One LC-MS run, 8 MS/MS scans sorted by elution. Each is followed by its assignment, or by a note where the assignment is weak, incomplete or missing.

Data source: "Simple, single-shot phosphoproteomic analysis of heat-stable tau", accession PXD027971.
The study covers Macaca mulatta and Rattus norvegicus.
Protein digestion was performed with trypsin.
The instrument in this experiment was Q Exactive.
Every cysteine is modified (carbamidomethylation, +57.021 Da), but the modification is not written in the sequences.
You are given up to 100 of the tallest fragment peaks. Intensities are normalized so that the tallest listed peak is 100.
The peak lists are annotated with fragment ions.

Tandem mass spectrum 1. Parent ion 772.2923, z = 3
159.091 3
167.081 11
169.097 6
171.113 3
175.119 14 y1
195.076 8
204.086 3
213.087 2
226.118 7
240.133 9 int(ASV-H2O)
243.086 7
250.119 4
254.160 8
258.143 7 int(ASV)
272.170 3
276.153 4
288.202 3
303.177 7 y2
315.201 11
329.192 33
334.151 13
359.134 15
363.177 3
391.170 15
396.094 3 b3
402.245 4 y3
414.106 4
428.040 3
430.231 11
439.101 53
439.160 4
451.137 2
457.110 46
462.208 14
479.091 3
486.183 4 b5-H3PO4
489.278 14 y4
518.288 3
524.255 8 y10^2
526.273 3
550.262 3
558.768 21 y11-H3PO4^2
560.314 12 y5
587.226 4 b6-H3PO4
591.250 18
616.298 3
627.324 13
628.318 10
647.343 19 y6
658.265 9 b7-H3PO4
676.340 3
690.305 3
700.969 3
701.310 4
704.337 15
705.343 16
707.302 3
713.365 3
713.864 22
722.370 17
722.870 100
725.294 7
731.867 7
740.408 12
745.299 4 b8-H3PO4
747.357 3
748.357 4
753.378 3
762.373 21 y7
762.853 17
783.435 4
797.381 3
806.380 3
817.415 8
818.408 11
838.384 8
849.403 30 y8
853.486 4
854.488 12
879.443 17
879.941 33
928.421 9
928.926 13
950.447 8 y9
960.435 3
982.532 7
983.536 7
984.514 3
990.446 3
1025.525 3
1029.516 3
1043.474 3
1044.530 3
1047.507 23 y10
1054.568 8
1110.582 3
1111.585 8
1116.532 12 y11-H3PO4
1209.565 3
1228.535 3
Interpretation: MS(+79.97)PMGTASGSNS(+79.97)PTSDSASVQR
Posterior probability: 85%

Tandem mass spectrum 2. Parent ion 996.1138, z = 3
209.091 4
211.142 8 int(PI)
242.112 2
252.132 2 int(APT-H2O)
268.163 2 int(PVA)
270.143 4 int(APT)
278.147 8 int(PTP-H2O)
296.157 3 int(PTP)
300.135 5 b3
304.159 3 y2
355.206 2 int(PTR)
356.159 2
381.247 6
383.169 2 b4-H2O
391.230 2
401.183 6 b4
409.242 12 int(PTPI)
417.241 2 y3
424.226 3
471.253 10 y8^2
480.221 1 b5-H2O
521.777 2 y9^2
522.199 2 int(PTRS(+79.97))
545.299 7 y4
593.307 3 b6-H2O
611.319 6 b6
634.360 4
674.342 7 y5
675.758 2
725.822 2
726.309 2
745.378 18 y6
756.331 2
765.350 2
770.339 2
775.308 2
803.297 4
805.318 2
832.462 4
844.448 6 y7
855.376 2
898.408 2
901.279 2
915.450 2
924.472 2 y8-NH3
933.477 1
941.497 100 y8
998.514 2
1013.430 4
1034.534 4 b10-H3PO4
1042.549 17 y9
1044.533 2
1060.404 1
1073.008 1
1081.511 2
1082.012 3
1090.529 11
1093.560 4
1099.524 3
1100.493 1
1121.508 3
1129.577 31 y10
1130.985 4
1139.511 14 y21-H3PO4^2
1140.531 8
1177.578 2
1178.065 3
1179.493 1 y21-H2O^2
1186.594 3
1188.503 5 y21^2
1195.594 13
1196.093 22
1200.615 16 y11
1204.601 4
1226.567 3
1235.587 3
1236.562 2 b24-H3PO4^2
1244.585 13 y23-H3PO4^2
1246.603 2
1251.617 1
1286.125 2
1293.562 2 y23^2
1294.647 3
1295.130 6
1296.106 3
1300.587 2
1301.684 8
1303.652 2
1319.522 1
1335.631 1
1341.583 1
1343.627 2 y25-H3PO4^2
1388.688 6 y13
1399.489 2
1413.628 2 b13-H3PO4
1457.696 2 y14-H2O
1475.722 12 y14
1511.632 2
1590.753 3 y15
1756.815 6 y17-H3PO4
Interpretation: MAPTPIPTRS(+79.97)PS(+79.97)DSSTASTPVAEQIER
Posterior probability: 80%
Competing matches: MAPTPIPT(+79.97)RSPS(+79.97)DSSTASTPVAEQIER (confidence 10%); MAPTPIPT(+79.97)RS(+79.97)PSDSSTASTPVAEQIER (confidence 5%)

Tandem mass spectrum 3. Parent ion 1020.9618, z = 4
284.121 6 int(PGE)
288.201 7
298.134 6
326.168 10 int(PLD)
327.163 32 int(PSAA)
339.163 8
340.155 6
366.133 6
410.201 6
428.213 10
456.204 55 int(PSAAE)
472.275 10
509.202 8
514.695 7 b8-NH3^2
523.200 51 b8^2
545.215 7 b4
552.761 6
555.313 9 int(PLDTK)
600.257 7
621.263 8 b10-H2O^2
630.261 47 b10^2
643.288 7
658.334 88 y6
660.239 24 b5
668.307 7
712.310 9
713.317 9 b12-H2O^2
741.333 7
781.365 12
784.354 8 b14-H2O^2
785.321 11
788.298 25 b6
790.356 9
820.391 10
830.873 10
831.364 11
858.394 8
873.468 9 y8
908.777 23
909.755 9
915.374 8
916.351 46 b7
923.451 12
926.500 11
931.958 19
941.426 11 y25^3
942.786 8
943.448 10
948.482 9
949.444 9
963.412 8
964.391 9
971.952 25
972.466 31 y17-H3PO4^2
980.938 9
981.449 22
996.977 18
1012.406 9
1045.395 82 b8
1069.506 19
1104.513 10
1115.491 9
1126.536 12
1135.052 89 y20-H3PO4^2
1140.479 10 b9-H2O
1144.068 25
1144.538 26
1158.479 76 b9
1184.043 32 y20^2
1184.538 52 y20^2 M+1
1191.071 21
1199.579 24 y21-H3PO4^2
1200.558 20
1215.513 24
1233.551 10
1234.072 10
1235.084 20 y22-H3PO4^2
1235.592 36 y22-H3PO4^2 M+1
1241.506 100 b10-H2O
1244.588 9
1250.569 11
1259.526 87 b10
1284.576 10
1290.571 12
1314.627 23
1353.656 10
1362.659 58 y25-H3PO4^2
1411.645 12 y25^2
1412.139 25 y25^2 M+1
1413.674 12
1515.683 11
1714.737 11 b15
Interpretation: MEFHDQQELTPSAAEPLDTKEEES(+79.97)EKQSKPGEDLK
Posterior probability: 45%
Competing matches: MEFHDQQELTPSAAEPLDT(+79.97)KEEESEKQSKPGEDLK (confidence 20%); MEFHDQQELTPSAAEPLDTKEEESEKQS(+79.97)KPGEDLK (confidence 20%)

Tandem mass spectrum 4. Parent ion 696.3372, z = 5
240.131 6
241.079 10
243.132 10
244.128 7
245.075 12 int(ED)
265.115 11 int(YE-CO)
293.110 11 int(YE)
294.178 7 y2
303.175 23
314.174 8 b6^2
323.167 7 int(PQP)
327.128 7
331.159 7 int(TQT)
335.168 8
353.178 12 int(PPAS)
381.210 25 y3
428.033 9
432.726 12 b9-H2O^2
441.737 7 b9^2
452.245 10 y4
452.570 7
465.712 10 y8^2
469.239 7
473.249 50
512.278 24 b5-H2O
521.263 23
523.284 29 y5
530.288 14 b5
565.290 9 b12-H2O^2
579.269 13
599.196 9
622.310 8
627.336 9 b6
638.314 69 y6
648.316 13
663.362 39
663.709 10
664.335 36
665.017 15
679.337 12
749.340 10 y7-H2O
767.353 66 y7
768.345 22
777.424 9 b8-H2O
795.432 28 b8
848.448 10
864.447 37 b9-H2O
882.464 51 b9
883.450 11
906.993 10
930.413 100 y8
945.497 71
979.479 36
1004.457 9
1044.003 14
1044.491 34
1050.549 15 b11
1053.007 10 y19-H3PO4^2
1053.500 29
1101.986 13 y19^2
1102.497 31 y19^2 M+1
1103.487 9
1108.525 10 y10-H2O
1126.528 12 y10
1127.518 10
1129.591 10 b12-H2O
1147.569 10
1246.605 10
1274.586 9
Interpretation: AKTQTPPASPAPQPTEERLPSS(+79.97)PVYEDAASFK
Posterior probability: 60%
Competing matches: AKTQTPPASPAPQPTEERLPS(+79.97)SPVYEDAASFK (confidence 20%); AKTQTPPASPAPQPT(+79.97)EERLPSSPVYEDAASFK (confidence 5%)

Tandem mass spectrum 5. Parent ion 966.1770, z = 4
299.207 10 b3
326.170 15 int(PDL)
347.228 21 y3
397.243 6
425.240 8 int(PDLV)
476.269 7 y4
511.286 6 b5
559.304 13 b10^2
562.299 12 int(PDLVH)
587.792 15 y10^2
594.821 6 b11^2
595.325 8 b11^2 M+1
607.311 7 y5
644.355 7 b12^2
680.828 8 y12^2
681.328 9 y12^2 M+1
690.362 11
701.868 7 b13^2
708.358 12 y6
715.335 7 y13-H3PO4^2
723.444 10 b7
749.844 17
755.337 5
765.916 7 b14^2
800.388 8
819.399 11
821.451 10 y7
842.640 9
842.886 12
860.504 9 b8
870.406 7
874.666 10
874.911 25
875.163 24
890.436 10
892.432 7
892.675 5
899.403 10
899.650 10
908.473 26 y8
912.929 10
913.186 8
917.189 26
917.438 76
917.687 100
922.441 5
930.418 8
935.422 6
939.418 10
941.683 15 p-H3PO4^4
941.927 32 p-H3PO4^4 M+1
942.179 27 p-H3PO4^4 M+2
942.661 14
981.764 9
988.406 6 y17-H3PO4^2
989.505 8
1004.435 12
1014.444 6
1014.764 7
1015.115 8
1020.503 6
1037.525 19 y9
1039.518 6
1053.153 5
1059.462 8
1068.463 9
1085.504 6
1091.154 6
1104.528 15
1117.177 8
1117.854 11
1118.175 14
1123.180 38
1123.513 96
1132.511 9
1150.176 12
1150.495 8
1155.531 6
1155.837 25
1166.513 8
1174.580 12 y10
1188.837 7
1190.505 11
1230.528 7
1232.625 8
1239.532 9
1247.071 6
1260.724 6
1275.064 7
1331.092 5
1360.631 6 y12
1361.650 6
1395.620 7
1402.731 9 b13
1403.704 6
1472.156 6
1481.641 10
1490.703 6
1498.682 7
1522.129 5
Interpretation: VAKPDLVHQEAVDKEESYES(+79.97)S(+79.97)GEHESLTMESLK
Posterior probability: 40%
Competing matches: VAKPDLVHQEAVDKEES(+79.97)YESS(+79.97)GEHESLTMESLK (confidence 30%); VAKPDLVHQEAVDKEESY(+79.97)ESS(+79.97)GEHESLTMESLK (confidence 15%); VAKPDLVHQEAVDKEES(+79.97)YES(+79.97)SGEHESLTMESLK (confidence 5%)

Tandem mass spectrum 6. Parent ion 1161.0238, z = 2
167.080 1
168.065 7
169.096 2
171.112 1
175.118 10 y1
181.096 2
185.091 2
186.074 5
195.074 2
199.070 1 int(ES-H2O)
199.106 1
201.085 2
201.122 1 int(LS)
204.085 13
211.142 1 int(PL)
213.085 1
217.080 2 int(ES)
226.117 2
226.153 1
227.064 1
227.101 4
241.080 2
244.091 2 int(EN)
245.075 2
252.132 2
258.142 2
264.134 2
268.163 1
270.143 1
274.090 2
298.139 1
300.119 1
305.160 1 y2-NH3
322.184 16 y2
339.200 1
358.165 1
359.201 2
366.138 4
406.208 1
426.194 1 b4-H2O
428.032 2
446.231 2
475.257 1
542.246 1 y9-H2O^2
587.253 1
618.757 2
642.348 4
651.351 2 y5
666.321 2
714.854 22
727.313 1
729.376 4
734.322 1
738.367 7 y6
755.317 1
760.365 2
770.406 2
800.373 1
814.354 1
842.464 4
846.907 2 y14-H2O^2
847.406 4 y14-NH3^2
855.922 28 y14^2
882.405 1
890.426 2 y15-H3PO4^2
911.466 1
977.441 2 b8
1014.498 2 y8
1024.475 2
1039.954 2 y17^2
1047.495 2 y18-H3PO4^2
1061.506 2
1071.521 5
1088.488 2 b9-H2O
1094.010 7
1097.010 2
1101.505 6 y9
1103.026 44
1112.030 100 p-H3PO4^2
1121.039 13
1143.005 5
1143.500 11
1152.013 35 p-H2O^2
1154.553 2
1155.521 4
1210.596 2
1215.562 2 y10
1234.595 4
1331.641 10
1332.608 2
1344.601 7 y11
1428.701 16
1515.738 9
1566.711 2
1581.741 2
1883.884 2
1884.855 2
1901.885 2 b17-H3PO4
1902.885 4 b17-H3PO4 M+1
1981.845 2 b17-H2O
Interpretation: ELSNS(+79.97)PLRENSFESSLEFR
Posterior probability: 95%

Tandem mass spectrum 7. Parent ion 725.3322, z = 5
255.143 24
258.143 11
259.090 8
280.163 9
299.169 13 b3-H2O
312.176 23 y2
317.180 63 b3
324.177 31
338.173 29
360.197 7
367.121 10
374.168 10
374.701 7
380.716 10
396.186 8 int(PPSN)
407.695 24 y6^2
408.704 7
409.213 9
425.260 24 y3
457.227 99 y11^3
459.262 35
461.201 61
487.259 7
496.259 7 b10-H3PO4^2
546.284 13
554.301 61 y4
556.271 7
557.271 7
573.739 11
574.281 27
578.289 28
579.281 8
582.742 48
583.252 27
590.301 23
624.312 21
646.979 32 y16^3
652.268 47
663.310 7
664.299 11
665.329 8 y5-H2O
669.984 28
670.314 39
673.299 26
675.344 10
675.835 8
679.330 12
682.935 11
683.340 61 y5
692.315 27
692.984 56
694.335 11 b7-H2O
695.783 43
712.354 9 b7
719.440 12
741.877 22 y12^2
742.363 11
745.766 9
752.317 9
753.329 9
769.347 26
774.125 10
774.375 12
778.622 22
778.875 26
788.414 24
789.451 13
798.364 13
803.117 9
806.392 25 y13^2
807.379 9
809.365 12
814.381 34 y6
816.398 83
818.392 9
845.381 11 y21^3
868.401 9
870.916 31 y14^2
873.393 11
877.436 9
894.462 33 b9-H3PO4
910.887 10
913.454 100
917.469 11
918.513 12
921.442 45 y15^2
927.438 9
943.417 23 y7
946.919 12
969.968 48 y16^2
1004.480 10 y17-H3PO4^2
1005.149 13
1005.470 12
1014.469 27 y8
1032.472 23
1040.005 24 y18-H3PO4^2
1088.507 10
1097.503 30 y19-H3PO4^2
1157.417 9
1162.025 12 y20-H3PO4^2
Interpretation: SKTPPSNLS(+79.97)PIEDAS(+79.97)PTEELRQAAEMEELHR
Posterior probability: 85%
Competing matches: SKTPPS(+79.97)NLSPIEDAS(+79.97)PTEELRQAAEMEELHR (confidence 10%)

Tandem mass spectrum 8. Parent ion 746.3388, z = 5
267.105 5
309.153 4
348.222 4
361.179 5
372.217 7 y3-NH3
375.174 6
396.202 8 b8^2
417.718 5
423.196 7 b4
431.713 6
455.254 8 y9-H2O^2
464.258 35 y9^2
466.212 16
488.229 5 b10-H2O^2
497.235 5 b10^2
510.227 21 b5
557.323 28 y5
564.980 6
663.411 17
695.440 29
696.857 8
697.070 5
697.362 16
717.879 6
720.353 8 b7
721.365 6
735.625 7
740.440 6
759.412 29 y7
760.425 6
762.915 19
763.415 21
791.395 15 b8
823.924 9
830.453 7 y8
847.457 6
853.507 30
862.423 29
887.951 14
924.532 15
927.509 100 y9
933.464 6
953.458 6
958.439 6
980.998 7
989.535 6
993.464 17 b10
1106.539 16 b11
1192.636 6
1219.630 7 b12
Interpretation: GHDLSPLASDILTNTSGSM(+15.99)DEGDDY(+79.97)LPATTPALEK
Posterior probability: 25%
Competing matches: GHDLSPLASDILTNTS(+79.97)GSM(+15.99)DEGDDYLPATTPALEK (confidence 20%); GHDLSPLASDILTNTSGS(+79.97)M(+15.99)DEGDDYLPATTPALEK (confidence 20%); GHDLSPLASDILTNT(+79.97)SGSM(+15.99)DEGDDYLPATTPALEK (confidence 10%)